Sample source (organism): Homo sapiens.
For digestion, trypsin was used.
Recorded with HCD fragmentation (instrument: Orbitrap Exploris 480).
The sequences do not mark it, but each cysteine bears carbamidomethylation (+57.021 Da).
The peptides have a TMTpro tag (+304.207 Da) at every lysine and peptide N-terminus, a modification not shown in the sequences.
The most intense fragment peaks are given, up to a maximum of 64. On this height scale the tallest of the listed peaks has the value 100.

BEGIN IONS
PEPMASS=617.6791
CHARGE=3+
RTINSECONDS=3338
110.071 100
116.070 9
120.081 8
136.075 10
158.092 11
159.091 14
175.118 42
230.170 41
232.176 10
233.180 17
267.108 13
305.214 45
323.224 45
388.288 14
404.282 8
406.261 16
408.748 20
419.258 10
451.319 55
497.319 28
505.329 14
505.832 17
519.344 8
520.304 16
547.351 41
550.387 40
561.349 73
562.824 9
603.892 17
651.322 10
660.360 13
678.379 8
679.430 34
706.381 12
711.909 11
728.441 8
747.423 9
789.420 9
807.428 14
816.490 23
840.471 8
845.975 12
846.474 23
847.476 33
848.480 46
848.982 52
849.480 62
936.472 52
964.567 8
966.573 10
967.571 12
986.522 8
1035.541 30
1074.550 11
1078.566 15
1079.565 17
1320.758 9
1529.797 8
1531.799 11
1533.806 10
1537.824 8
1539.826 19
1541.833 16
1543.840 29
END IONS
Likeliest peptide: NTWTEVHEVK - 0.99
Mods: only the fixed ones
Elemental formula: C71[13C]14H133N17[15N]4O24
Share of listed intensity explained: 34%
Backbone bonds with an ion: 9 of 9
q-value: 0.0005
Protein: L-amino-acid oxidase (IL4I1, Q96RQ9)
Observed mass: 1850.015 Da
Order not fixed by the main ion series: none
Labelled peaks: 110.071 = H immonium, 159.091 = W immonium, 305.214 = tag ion, 408.748 = y4 2+, 419.258 = b1, 451.319 = y1, 520.304 = b2, 550.387 = y2, 651.322 = b8 2+, 679.430 = y3, 706.381 = b3, 789.420 = b4-H2O, 807.428 = b4, 816.490 = y4, 936.472 = b5, 1035.541 = b6